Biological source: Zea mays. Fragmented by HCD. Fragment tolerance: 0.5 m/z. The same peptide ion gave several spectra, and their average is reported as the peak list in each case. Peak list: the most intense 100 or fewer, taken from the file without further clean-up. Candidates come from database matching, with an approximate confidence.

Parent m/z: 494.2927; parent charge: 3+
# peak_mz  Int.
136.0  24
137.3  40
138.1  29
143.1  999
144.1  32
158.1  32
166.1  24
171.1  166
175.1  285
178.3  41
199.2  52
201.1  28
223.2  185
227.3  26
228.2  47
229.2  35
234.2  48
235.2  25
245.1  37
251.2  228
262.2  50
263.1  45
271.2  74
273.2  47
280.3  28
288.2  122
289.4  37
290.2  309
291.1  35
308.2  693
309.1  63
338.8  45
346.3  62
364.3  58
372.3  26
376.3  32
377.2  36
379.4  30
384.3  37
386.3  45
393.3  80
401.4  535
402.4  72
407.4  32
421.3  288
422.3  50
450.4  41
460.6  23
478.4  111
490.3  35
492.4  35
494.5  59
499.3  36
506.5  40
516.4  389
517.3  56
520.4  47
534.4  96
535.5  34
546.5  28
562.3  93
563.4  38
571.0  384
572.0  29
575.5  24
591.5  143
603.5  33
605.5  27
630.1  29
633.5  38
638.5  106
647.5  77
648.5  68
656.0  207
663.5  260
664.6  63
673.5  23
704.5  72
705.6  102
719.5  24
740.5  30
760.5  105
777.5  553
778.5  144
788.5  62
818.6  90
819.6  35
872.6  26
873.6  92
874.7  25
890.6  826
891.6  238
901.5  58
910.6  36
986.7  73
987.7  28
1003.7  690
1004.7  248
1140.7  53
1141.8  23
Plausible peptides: {"AVGLHLINFDLIR": "99%"}
Modified residues: none | Monoisotopic mass: 1479.8562 Da | Bonds covered: 12 of 12
Fragment annotation: 143.1 is a2 | 171.1 is b2 or b4++ | 175.1 is y1 | 228.2 is b3 | 288.2 is y2 | 384.3 is y3-NH3 | 401.4 is y3 | 402.4 is y3 iso1 | 478.4 is b5 | 499.3 is y4-NH3 | 516.4 is y4 | 517.3 is y4 iso1 | 571.0 is y9++ | 591.5 is b6 | 656.0 is y11++ | 663.5 is y5 | 664.6 is y5 iso1 | 704.5 is b7 | 705.6 is y12++ | 760.5 is y6-NH3 | 777.5 is y6 | 778.5 is y6 iso1 | 818.6 is b8 | 819.6 is b8 iso1 | 873.6 is y7-NH3 | 874.7 is y7-NH3 iso1 | 890.6 is y7 | 891.6 is y7 iso1 | 1003.7 is y8 | 1004.7 is y8 iso1 | 1140.7 is y9 | 1141.8 is y9 iso1